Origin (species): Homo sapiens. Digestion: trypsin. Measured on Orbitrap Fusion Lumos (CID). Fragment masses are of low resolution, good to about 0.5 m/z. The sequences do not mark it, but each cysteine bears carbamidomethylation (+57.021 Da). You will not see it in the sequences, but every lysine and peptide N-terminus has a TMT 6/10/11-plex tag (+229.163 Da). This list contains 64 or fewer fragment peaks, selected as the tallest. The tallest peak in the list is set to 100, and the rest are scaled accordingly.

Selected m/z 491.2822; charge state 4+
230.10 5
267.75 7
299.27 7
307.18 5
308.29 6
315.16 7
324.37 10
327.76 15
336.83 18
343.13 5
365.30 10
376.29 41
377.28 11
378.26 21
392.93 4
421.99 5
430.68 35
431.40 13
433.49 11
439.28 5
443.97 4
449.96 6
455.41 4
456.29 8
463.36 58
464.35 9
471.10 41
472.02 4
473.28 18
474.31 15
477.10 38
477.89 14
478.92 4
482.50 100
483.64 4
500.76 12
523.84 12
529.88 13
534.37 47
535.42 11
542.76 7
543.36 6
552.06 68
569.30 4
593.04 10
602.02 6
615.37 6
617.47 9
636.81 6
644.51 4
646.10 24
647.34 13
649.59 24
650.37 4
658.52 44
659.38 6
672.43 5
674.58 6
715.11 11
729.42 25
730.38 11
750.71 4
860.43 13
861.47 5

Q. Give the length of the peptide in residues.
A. A total of 15 residues.

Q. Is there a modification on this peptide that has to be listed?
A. None to report.

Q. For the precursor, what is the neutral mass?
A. The expression (m/z − 1.00728) × 4 evaluates to 1961.100 Da.

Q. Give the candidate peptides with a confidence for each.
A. IGNTGGMLDNILASK
Confidence: firm, 99%

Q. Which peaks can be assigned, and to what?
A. 267.75 = y3²⁺; 324.37 = y4²⁺; 336.83 = b5²⁺; 376.29 = y1; 377.28 = y1 iso1; 430.68 = b7²⁺; 463.36 = y2; 464.35 = y2 iso1; 534.37 = y3; 535.42 = y3 iso1; 552.06 = y8²⁺; 593.04 = b10-H2O²⁺; 615.37 = b4; 617.47 = y9²⁺; 646.10 = y10²⁺; 649.59 = b11-H2O²⁺; 658.52 = b11²⁺; 672.43 = b5; 674.58 = y11²⁺; 715.11 = b12²⁺; 729.42 = b6; 730.38 = b6 iso1; 860.43 = b7; 861.47 = b7 iso1